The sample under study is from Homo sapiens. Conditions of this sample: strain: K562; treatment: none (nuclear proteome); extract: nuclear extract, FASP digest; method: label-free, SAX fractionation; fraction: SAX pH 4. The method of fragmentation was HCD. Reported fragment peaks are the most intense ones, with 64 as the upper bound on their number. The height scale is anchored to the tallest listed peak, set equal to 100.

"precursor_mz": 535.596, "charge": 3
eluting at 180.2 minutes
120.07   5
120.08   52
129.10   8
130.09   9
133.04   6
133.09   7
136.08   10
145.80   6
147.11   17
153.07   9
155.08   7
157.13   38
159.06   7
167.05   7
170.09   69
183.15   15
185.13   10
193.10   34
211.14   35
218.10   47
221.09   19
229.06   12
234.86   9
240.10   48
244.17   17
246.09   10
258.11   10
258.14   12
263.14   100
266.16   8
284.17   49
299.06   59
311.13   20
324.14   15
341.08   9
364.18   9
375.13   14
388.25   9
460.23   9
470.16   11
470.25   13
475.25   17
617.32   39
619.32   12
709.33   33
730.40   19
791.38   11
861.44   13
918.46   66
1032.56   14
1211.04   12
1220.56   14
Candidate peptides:
1. NMEQALGMLFWHK - very strong
PTMs: none; Chemical formula: C73H109N19O18S2; Explained intensity: 34%; Bonds covered: 9 of 12; Observed mass: 1603.766 Da
Annotation: y1 = 147.11 | y2 = 284.17 | y3 = 470.25 | y4 = 617.32 | y5 = 730.40 | y6 = 861.44 | y7 = 918.46 | b2 = 246.09 | b3 = 375.13 | y1-H2O = 129.10 | y1-NH3 = 130.09 | y2-H2O = 266.16 | b2-NH3 = 229.06 | a2 = 218.10 | imm(F) = 120.08